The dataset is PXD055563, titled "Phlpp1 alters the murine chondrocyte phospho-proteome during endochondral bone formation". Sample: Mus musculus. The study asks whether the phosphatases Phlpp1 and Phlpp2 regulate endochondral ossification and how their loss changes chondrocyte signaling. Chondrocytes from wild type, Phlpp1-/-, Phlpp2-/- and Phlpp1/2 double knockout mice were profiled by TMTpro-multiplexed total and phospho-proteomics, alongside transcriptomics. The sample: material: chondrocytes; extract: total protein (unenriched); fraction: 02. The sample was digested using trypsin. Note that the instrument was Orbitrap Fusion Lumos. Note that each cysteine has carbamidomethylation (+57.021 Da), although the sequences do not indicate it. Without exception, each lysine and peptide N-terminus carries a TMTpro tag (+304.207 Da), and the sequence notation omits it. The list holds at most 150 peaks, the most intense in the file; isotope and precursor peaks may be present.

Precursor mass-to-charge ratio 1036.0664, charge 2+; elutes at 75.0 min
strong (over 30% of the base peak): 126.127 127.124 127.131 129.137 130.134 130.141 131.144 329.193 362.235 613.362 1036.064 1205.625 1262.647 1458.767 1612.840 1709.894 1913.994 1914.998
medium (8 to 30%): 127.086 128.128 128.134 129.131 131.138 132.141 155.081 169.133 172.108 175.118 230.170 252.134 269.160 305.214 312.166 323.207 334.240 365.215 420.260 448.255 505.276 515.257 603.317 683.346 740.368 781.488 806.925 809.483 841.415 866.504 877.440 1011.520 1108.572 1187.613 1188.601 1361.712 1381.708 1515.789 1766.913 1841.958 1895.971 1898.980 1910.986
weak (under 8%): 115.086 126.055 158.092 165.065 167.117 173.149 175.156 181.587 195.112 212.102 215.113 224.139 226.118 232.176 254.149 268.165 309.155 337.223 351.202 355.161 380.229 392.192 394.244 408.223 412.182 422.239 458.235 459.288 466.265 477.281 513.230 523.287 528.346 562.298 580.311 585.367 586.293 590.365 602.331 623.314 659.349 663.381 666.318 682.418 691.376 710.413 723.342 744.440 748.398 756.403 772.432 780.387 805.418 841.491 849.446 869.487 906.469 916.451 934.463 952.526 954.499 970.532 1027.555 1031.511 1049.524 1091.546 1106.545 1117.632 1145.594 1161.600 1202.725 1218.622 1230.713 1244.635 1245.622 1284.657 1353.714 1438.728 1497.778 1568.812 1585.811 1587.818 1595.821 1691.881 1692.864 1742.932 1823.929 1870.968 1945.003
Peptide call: GPPGPVGPPGLTGPAGEPGR (99%)
PTMs: only the fixed ones
Precursor mass error: -0.0 ppm
Matched intensity: 77%
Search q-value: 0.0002
Protein match: Collagen alpha-1(II) chain (Col2a1, P28481)
Residues: 1017-1036
Taxon: Mus musculus
Residues the ladder does not order: P18-G19
Ion assignments: 126.127 -> tag reporter; 127.086 -> int. PG-CO; 127.124 -> tag reporter; 127.131 -> tag reporter; 128.128 -> tag reporter; 128.134 -> tag reporter; 129.131 -> tag reporter; 129.137 -> tag reporter; 130.134 -> tag reporter; 130.141 -> tag reporter; 131.138 -> tag reporter; 131.144 -> tag reporter; 132.141 -> tag reporter; 155.081 -> int. PG; 158.092 -> y1-NH3; 167.117 -> int. PP-CO; 175.118 -> y1; 195.112 -> int. PP; 215.113 -> y2-NH3; 226.118 -> int. GPA; 252.134 -> int. PPG; 254.149 -> int. GPV; 268.165 -> int. PGL; 305.214 -> whole tag; 309.155 -> int. GPPG; 312.166 -> y3-NH3; 329.193 -> y3; 334.240 -> a1; 351.202 -> int. PGPV; 355.161 -> int. PAGE; 362.235 -> b1; 365.215 -> int. PPGL; 408.223 -> int. PGPVG; 448.255 -> int. PPGPV; 458.235 -> y4; 459.288 -> b2; 466.265 -> int. PPGLT; 505.276 -> int. PPGPVG; 515.257 -> y5; 523.287 -> int. PPGLTG; 528.346 -> a3; 585.367 -> a4; 586.293 -> y6; 603.317 -> y13(2+); 613.362 -> b4; 623.314 -> y14-NH3(2+); 666.318 -> y7-NH3; 682.418 -> a5; 683.346 -> y7; 710.413 -> b5; 723.342 -> y8-NH3; 740.368 -> y8; 781.488 -> a6; 806.925 -> y18(2+); 809.483 -> b6; 841.415 -> y9; 866.504 -> b7; 954.499 -> y10; 1011.520 -> y11; 1027.555 -> prec-NH3(2+); 1036.064 -> prec(2+); 1091.546 -> y12-NH3; 1108.572 -> y12; 1117.632 -> b10; 1187.613 -> y13-H2O; 1188.601 -> y13-NH3; 1202.725 -> a11; 1205.625 -> y13; 1230.713 -> b11; 1244.635 -> y14-H2O; 1245.622 -> y14-NH3; 1262.647 -> y14; 1361.712 -> y15; 1458.767 -> y16; 1497.778 -> y17-H2O; 1515.789 -> y17; 1595.821 -> y18-NH3; 1612.840 -> y18; 1691.881 -> y19-H2O; 1692.864 -> y19-NH3; 1709.894 -> y19; 1742.932 -> b17